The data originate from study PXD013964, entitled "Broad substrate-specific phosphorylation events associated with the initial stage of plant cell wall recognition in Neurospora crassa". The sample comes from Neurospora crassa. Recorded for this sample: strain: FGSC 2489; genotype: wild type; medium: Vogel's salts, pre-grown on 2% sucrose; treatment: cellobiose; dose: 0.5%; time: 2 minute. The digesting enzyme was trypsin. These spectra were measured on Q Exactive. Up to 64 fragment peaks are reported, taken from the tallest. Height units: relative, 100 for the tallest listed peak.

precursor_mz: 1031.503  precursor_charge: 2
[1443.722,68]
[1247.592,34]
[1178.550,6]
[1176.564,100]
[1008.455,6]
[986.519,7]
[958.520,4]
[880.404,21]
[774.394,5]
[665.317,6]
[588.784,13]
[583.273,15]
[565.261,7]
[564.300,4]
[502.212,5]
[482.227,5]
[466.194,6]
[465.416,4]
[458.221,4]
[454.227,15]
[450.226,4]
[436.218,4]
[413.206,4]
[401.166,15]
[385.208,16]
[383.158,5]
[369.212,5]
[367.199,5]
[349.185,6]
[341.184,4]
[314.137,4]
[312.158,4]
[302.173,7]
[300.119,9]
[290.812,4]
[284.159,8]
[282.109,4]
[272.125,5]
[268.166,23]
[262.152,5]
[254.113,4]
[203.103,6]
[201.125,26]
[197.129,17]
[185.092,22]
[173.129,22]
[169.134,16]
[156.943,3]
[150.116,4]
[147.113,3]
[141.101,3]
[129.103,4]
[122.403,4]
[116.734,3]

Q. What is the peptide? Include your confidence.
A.
1) TVTTSEPVAPAQSQSQTSSR [0.99]

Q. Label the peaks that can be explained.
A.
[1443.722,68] [y14]
[1247.592,34] [y12]
[1178.550,6] [n/a]
[1176.564,100] [y11]
[1008.455,6] [y9]
[986.519,7] [n/a]
[958.520,4] [n/a]
[880.404,21] [y8]
[774.394,5] [n/a]
[665.317,6] [y6]
[588.784,13] [y11^2]
[583.273,15] [n/a]
[565.261,7] [n/a]
[564.300,4] [n/a]
[502.212,5] [n/a]
[482.227,5] [n/a]
[466.194,6] [n/a]
[465.416,4] [n/a]
[458.221,4] [n/a]
[454.227,15] [n/a]
[450.226,4] [y4]
[436.218,4] [n/a]
[413.206,4] [SEPV internal]
[401.166,15] [n/a]
[385.208,16] [b4-18]
[383.158,5] [n/a]
[369.212,5] [n/a]
[367.199,5] [n/a]
[349.185,6] [y3]
[341.184,4] [n/a]
[314.137,4] [SEP internal]
[312.158,4] [n/a]
[302.173,7] [b3]
[300.119,9] [n/a]
[290.812,4] [n/a]
[284.159,8] [b3-18]
[282.109,4] [n/a]
[272.125,5] [n/a]
[268.166,23] [PVA internal]
[262.152,5] [y2]
[254.113,4] [n/a]
[203.103,6] [TT internal]
[201.125,26] [b2]
[197.129,17] [PV internal]
[185.092,22] [TT-18 internal]
[173.129,22] [a2]
[169.134,16] [PV-28 internal]
[156.943,3] [n/a]
[150.116,4] [n/a]
[147.113,3] [n/a]
[141.101,3] [n/a]
[129.103,4] [n/a]
[122.403,4] [n/a]
[116.734,3] [n/a]

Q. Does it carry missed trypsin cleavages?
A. Count: 0.

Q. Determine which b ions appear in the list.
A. b2 and b3.

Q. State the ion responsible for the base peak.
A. It is y11 at m/z 1176.564: the last 11 residues (PAQSQSQTSSR), charge 1+.